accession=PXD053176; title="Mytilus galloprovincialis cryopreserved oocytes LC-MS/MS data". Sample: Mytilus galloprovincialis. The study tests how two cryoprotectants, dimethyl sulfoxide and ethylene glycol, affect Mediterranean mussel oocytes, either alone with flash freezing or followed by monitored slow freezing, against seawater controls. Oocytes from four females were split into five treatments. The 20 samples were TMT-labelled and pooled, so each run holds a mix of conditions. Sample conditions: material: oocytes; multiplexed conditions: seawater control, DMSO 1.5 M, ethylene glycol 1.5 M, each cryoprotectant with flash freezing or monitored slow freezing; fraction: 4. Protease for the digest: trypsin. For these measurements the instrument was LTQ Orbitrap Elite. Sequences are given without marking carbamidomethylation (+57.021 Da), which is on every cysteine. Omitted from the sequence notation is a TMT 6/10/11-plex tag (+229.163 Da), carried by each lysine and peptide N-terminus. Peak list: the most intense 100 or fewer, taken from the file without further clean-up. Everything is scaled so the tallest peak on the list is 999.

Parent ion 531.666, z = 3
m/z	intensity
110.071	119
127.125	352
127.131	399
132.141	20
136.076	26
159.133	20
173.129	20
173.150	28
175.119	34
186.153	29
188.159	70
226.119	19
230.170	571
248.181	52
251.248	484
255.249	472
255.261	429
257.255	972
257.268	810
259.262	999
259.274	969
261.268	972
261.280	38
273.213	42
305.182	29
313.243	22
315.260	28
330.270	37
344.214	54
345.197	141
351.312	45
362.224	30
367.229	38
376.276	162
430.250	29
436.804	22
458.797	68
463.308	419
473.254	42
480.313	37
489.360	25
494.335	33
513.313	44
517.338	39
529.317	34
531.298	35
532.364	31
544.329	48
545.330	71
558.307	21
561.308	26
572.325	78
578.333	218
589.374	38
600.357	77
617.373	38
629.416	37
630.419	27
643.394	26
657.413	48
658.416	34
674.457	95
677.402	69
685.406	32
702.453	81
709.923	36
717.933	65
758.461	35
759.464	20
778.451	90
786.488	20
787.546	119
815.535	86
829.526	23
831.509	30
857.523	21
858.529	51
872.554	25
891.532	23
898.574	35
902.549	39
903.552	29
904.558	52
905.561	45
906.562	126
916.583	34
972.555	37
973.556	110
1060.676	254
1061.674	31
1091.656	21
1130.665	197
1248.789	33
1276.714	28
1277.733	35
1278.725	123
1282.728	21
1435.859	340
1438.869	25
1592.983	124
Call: DKITVN[+0.9840]SK
Conf.: firm
Mods: deamidation on N6
Formula: C62[13C]12H128N13[15N]3O21
Monoisotopic mass: 1591.9754 Da
Matched intensity: 27%
Bonds covered: 7 of 7
Ion assignments:
| m/z | ion |
|---|---|
| 127.125 | tag reporter |
| 127.131 | tag reporter |
| 230.170 | tag ion |
| 345.197 | b1 |
| 376.276 | y1 |
| 458.797 | b4++ |
| 463.308 | y2 |
| 561.308 | y3-NH3 |
| 578.333 | y3 |
| 600.357 | b7-H2O++ |
| 674.457 | a2 |
| 677.402 | y4 |
| 702.453 | b2 |
| 778.451 | y5 |
| 787.546 | a3 |
| 815.535 | b3 |
| 891.532 | y6 |
| 898.574 | b4-H2O |
| 916.583 | b4 |
| 1130.665 | b6 |
| 1248.789 | y7 |
| 1592.983 | prec |